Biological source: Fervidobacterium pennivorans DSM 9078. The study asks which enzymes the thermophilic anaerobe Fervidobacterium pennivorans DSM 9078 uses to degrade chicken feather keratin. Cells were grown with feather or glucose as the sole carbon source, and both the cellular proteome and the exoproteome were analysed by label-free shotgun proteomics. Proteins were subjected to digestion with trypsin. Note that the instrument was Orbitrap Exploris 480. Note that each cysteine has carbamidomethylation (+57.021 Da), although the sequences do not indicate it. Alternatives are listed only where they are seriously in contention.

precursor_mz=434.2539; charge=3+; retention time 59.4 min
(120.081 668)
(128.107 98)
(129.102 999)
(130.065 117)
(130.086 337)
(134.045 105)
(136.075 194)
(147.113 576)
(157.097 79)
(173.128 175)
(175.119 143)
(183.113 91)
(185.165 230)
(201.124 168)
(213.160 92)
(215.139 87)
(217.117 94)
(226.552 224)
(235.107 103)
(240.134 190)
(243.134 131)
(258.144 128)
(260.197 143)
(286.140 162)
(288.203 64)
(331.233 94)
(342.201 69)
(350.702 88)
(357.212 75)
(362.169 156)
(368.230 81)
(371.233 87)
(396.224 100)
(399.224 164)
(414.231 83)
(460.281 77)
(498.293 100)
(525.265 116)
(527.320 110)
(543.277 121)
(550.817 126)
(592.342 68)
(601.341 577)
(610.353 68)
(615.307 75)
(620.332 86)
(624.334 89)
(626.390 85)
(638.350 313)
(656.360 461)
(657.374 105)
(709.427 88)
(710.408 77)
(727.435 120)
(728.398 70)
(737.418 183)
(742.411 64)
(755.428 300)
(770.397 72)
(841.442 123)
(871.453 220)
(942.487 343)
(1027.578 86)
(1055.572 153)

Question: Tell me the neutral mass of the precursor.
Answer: Result 1299.740 Da; calc: (m/z − 1.00728) × 3.

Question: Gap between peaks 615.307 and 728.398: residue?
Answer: That is a gap of 113.091, so it matches leucine or isoleucine (L/I) (residue mass 113.084).

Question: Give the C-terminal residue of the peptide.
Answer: Lysine, i.e. K.

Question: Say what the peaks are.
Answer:
mz,ion
129.102,y1-H2O
601.341,y10 2+
147.113,y1
130.086,y1-NH3
173.128,a2
201.124,b2
260.197,y2
550.817,y9 2+
331.233,y3
183.113,b2-H2O
460.281,y4
615.307,b5
728.398,b6
592.342,y10-H2O 2+

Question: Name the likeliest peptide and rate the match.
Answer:
1. VTEREILEAIK (99%)

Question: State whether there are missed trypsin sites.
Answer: It contains 1, located after R4.

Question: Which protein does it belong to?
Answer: Dehydrogenase (Ferpe_0972, H9UC39), residues 410 to 420.

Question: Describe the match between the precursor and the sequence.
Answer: The expected m/z is 434.2539, making the error 0.0 ppm.